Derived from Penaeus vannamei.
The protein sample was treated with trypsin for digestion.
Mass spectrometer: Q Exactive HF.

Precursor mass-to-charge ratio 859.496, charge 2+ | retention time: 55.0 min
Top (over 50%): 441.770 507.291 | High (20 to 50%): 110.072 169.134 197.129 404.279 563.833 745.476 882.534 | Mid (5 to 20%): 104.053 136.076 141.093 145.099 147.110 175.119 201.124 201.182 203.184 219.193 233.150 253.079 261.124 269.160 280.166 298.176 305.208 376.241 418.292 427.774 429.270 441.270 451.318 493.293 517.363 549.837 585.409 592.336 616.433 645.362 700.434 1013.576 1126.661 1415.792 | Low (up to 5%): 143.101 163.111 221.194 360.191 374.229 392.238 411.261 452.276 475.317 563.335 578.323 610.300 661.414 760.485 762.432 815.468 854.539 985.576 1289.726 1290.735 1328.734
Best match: (itraq8)-VIVEHMIYPVTL (secure)
Molecular formula: C74[13C]7H132N17[15N]O20S
Calculated monoisotopic mass: 1716.9791 Da
Matched intensity: 58%
Bond coverage: 9 of 11
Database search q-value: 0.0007
Neutral mass: 1716.977 Da
Cleavage: one end was not made by the enzyme
Annotation: immonium M at 104.053, immonium H at 110.072, immonium Y at 136.076, PV-28 internal at 169.134, PV internal at 197.129, VT internal at 201.124, y2 at 233.150, YP internal at 261.124, PVT-18 internal at 280.166, PVT internal at 298.176, YPV internal at 360.191, b1 at 404.279, y4-18 at 411.261, y4 at 429.270, b6^2+ at 507.291, b2 at 517.363, b7^2+ at 563.833, y5 at 592.336, b3 at 616.433, b8^2+ at 645.362, b4 at 745.476, a5 at 854.539, b5 at 882.534, a6 at 985.576, b6 at 1013.576, b7 at 1126.661, b8 at 1289.726, b8 isotope at 1290.735